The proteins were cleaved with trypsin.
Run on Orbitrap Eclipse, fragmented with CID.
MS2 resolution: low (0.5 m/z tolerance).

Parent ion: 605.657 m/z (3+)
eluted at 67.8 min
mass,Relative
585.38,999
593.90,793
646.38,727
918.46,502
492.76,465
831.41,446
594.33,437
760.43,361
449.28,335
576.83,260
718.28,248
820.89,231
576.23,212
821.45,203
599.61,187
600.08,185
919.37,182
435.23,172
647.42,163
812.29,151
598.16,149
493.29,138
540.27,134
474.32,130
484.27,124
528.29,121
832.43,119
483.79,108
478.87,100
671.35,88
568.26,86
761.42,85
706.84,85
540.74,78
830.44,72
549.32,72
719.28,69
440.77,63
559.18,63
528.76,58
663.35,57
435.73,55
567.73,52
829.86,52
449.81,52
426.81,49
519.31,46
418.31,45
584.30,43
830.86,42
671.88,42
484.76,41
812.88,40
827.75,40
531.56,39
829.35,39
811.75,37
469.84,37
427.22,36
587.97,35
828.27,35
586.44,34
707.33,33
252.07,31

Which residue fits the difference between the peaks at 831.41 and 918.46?
Measured gap 87.05 versus residue mass 87.03: a match to serine (S).

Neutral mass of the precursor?
With 1.00728 as the proton mass, (m/z − 1.00728) × 3 = 1813.949 Da.

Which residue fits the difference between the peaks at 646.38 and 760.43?
Spacing 114.05 -> asparagine (N), residue mass 114.04.

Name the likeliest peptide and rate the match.
(+304.21)-LIDNHSLDEAIDR - 99%

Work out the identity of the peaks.
474.32  y(4)
718.28  y(6)
831.41  y(7)
918.46  y(8)
528.29  y(9)++
585.38  y(10)++
418.31  b(1)
646.38  b(3)
760.43  b(4)
449.28  b(5)++
492.76  b(6)++
549.32  b(7)++
671.35  b(9)++
706.84  b(10)++
820.89  b(12)++
576.23  y(10)-H2O++
483.79  b(6)-H2O++
540.27  b(7)-H2O++
599.61  prec-H2O+++
647.42  b(3) iso1
719.28  y(6) iso1
761.42  b(4) iso1
832.43  y(7) iso1
919.37  y(8) iso1

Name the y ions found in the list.
y4, y6, y7, y8, y9 and y10.

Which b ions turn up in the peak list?
b1, b3, b4, b5, b6, b7, b9, b10 and b12.